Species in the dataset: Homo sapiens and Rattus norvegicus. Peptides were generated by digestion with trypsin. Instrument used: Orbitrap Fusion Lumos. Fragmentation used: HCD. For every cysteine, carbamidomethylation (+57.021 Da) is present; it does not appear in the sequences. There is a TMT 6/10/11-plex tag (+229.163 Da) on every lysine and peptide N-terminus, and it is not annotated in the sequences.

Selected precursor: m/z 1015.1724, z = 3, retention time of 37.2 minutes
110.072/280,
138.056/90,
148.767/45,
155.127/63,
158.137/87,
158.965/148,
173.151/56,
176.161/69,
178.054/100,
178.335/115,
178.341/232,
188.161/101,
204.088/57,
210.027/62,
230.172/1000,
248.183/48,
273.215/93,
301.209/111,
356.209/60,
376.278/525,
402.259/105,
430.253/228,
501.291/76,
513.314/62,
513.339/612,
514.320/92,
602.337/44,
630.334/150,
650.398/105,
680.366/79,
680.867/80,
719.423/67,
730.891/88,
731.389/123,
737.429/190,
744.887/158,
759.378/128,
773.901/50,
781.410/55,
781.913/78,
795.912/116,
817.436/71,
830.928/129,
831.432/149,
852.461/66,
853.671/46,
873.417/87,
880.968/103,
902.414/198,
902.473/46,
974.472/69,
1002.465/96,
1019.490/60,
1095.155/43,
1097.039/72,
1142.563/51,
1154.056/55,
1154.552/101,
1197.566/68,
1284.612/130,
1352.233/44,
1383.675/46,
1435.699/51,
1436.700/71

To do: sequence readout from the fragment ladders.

The 3+ precursor at m/z 1015.1724 corresponds to a neutral mass of 3042.495 Da.

y series, C-terminal residue first, counted from water plus a proton (19.018):
y1 376.278: +357.260 = K(+229.16)
y2 513.339: +137.061 = H
y3 650.398: +137.059 = H
y4 737.429: +87.031 = S
y5 852.461: +115.032 = D
y 1197.566: +345.105 = a stretch of undetermined residues
y 1284.612: +87.046 = S
y 1383.675: +99.063 = V
Subtracting the last y ion from MH+: 1659.83 = a stretch of undetermined residues

In the b series, reading runs from the N-terminus and begins at a proton (1.007):
b1 301.209: +300.202 = A with the terminal +229.16
b2 430.253: +129.044 = E
b3 501.291: +71.038 = A
b4 630.334: +129.043 = E
b5 759.378: +129.044 = E
b6 873.417: +114.039 = N
b7 1002.465: +129.048 = E

Given the precursor mass, the b ion at 1002.465 and the y ion at 1383.675 break bonds that are 658.37 apart: a stretch of undetermined residues

Combined: AEAEENE{658.37}VS{345.105}DSHHK. These steps give only the mass of each gap.

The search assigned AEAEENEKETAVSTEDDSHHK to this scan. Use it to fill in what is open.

658.37 Da is K[TMT6plex]ETA, whose residues add up to 658.385.
345.105 Da is TED, whose residues add up to 345.117.
Peptide mass: 3042.499 Da (calculated).

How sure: 0.99
Ions assigned: 376.278 -> y1, 513.339 -> y2, 650.398 -> y3, 737.429 -> y4, 852.461 -> y5, 1197.566 -> y8, 1284.612 -> y9, 1383.675 -> y10, 301.209 -> b1, 430.253 -> b2, 501.291 -> b3, 630.334 -> b4, 759.378 -> b5, 873.417 -> b6, 1002.465 -> b7, 680.366 -> b8 2+, 744.887 -> b9 2+, 830.928 -> b11 2+, 1154.056 -> b17 2+, 719.423 -> y4-H2O, 1436.700 -> y11-H2O, 273.215 -> a1, 402.259 -> a2, 602.337 -> a4, 974.472 -> a7, 110.072 -> H immonium, 230.172 -> whole tag, 680.867 -> b8 2+ isotope, 831.432 -> b11 2+ isotope, 1154.552 -> b17 2+ isotope